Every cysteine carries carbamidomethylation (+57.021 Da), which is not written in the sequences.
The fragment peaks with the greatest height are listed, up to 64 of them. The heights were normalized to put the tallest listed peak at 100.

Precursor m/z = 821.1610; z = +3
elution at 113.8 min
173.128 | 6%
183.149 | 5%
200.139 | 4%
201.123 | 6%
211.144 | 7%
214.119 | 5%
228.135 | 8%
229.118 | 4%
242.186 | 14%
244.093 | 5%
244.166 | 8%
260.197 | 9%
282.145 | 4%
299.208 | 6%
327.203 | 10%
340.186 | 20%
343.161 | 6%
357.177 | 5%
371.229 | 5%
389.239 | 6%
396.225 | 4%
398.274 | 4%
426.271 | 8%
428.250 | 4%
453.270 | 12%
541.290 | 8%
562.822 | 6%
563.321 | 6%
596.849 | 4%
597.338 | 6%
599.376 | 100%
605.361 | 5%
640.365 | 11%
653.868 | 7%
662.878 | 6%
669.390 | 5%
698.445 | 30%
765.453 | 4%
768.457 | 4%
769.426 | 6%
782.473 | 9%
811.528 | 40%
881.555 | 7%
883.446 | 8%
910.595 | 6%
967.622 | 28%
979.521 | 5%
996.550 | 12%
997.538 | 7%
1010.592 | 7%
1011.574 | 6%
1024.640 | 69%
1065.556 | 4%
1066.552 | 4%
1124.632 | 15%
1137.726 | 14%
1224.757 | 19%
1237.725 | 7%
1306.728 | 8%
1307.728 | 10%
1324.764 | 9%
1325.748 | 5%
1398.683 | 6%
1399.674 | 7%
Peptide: IKPTTLQVENISIGGVLVPLELK, secure
Calculated monoisotopic mass: 2460.4567 Da
Mass error: +1.8 ppm
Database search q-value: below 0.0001
Protein match: CB1 cannabinoid receptor-interacting protein 1 (Cnrip1, Q5M8N0)
Location: 52-74
Taxon: Mus musculus
Neutral mass: 2460.461 Da
Assigned peaks: 173.128 = internal-IS-CO; 183.149 = internal-PL-CO; 200.139 = internal-QV-CO; 201.123 = internal-IS; 211.144 = internal-PL; 214.119 = internal-GGV; 228.135 = internal-QV; 229.118 = internal-VE; 242.186 = b2+; 244.093 = internal-EN; 260.197 = y2+; 327.203 = internal-KPT; 340.186 = internal-PLE; 343.161 = internal-VEN; 357.177 = internal-QVE; 371.229 = y3-H2O+; 389.239 = y3+; 428.250 = internal-KPTT; 453.270 = internal-PLEL; 562.822 = b10++; 563.321 = b10++ iso1; 599.376 = y5+; 640.365 = internal-PTTLQV; 653.868 = b12-H2O++; 662.878 = b12++; 698.445 = y6+; 765.453 = b7-NH3+; 782.473 = b7+; 811.528 = y7+; 881.555 = b8+; 910.595 = y8+; 967.622 = y9+; 1010.592 = b9+; 1024.640 = y10+; 1124.632 = b10+; 1137.726 = y11+; 1224.757 = y12+; 1237.725 = b11+; 1306.728 = b12-H2O+; 1307.728 = b12-NH3+

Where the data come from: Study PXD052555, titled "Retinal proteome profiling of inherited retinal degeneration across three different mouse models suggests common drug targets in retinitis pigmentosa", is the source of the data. The sample comes from Mus musculus. Retinal proteomes of inherited retinal degeneration mouse models were compared with age- and sex-matched wild-type mice to find shared disease pathways and possible drug targets in retinitis pigmentosa. This set holds the rd10 cohort reared in darkness to postnatal day 28, then moved to cyclic light and sampled at postnatal day 38, with 6 rd10 and 6 wild-type retinas analysed by data-dependent acquisition. Proteins were subjected to digestion with trypsin. Measured on Q Exactive (HCD).